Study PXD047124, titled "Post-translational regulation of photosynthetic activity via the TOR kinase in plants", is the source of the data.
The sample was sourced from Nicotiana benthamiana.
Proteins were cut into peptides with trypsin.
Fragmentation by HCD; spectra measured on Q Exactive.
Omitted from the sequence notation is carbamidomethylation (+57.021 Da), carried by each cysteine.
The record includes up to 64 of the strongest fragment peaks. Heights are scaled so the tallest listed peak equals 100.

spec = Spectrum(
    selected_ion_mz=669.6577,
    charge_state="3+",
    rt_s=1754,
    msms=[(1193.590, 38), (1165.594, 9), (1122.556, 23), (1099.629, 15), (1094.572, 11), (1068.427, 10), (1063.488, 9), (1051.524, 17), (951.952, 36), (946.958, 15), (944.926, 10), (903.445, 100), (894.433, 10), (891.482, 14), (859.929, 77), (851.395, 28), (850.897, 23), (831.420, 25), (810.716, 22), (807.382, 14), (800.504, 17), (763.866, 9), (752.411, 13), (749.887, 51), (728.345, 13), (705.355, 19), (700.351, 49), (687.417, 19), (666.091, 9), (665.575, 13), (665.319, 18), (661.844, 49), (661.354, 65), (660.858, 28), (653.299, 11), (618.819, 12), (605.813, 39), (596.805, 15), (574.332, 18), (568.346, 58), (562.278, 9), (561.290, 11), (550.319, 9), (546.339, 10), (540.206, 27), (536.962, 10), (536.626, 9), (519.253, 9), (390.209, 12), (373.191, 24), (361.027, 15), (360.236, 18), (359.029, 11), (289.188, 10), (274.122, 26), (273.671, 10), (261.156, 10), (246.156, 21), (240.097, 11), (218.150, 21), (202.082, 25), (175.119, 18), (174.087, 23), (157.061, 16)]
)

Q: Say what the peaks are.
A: 175.119 is y1 | 390.209 is y4 | 519.253 is y5 | 705.355 is y7 | 562.278 is y10 2+ | 618.819 is y11 2+ | 700.351 is y12 2+ | 749.887 is y13 2+ | 831.420 is y14 2+ | 859.929 is y15 2+ | 903.445 is y16 2+ | 946.958 is y17 2+ | 202.082 is b2 | 894.433 is y16-H2O 2+ | 174.087 is a2

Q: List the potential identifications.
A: NSSGYVYLRFDSVEGASR (near certain, 99%)

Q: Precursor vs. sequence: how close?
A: The mass error is +0.9 ppm, as the calculated m/z is 669.6571.